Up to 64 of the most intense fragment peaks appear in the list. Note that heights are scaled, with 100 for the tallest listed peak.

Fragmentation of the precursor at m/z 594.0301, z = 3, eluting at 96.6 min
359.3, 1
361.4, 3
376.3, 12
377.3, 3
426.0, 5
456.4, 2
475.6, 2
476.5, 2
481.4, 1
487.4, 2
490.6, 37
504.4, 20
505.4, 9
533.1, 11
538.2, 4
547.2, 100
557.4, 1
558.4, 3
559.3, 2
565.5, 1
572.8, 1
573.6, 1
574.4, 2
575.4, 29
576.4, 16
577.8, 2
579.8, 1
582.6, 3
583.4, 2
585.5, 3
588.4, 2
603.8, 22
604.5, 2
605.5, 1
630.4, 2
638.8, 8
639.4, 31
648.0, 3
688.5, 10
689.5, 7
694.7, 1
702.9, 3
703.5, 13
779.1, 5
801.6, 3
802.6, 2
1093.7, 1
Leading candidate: (tmt)-ILHQEELIAQK(tmt) [firm]
Elemental formula: C75[13C]8H140N18[15N]2O22 | Theoretical neutral mass: 1779.0660 Da | Error: +1.4 ppm | Bonds covered: 8 of 10 | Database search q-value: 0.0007 | Protein: SURP and G-patch domain-containing protein 1 (SUGP1, Q8IWZ8) | Species: Homo sapiens | Neutral mass: 1779.068 Da | Cleavage: one end was not made by the enzyme | Order not fixed by the main ion series: I1-L2, H3-Q4
Fragment annotation:
359.3, 1 ?
361.4, 3 b4++
376.3, 12 y1
377.3, 3 y1 iso1
426.0, 5 b5++
456.4, 2 b2
475.6, 2 ?
476.5, 2 ?
481.4, 1 ?
487.4, 2 ?
490.6, 37 b6++
504.4, 20 y2
505.4, 9 y2 iso1
533.1, 11 ?
538.2, 4 ?
547.2, 100 b7++
557.4, 1 ?
558.4, 3 y3-NH3
559.3, 2 ?
565.5, 1 ?
572.8, 1 ?
573.6, 1 ?
574.4, 2 ?
575.4, 29 y3
576.4, 16 ?
577.8, 2 ?
579.8, 1 ?
582.6, 3 ?
583.4, 2 ?
585.5, 3 y8-H2O++
588.4, 2 ?
603.8, 22 b8++
604.5, 2 ?
605.5, 1 ?
630.4, 2 ?
638.8, 8 b9++
639.4, 31 ?
648.0, 3 ?
688.5, 10 y4
689.5, 7 ?
694.7, 1 ?
702.9, 3 b10++
703.5, 13 ?
779.1, 5 ?
801.6, 3 y5
802.6, 2 ?
1093.7, 1 ?

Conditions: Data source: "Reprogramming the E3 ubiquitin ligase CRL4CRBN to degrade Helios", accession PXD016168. In terms of species, the sample is from Homo sapiens. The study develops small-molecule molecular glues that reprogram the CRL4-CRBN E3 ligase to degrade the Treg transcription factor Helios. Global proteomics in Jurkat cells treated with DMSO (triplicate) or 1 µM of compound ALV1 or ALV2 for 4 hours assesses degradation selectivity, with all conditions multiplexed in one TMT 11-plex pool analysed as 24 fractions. Sample conditions: run type: fraction series; strain: Jurkat; material: cells; health: T-cell acute lymphoblastic leukemia cell line; time: 4 hours; tmt channels: vehicle (DMSO) x3, ALV1 1 µM, ALV2 1 µM; fraction: 13. Digest: trypsin. Which instrument and fragmentation? Orbitrap Fusion Lumos and CID. MS2 resolution: low (0.5 m/z tolerance).